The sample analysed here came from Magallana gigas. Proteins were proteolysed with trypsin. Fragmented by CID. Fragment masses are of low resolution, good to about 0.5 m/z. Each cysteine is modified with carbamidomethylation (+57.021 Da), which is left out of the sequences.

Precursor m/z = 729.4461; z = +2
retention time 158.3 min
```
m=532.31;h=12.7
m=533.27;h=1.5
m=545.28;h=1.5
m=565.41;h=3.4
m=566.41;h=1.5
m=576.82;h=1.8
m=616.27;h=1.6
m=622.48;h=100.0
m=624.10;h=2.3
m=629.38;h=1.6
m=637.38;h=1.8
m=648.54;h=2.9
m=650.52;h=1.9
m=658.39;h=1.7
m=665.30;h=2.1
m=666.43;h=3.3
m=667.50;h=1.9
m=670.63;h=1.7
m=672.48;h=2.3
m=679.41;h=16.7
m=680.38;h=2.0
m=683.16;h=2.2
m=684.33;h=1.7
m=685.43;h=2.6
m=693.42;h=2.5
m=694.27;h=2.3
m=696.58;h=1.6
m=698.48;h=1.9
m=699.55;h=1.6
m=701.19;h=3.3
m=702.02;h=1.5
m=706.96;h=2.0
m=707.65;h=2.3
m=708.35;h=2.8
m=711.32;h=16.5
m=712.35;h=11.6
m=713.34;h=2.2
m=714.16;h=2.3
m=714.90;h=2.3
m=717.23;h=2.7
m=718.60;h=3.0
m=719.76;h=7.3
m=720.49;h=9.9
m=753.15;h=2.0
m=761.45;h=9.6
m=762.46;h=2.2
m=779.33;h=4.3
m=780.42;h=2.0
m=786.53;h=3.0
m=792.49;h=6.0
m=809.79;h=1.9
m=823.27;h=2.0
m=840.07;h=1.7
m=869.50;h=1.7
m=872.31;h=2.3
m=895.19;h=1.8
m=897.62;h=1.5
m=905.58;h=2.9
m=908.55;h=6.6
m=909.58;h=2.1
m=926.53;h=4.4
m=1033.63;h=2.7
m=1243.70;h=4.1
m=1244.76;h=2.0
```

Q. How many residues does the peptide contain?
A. Residues: 12.

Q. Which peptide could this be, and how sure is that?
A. TIPLQILFPLFR
Confidence: 0.99

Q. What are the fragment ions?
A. 532.31 y4; 533.27 y4 iso1; 622.48 y10^2; 648.54 b6-H2O; 666.43 b6; 679.41 y5; 680.38 y5 iso1; 720.49 prec-H2O^2; 761.45 b7-H2O; 792.49 y6; 905.58 y7; 908.55 b8-H2O; 926.53 b8; 1033.63 y8; 1243.70 y10; 1244.76 y10 iso1

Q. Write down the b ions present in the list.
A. b6 and b8.

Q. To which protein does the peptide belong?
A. Palmitoyltransferase (A0A8W8I3Q2), residues 275 to 286.

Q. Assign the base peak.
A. The ion observed at m/z 622.48 is y10^2. It represents the last 10 residues (PLQILFPLFR), charge 2+.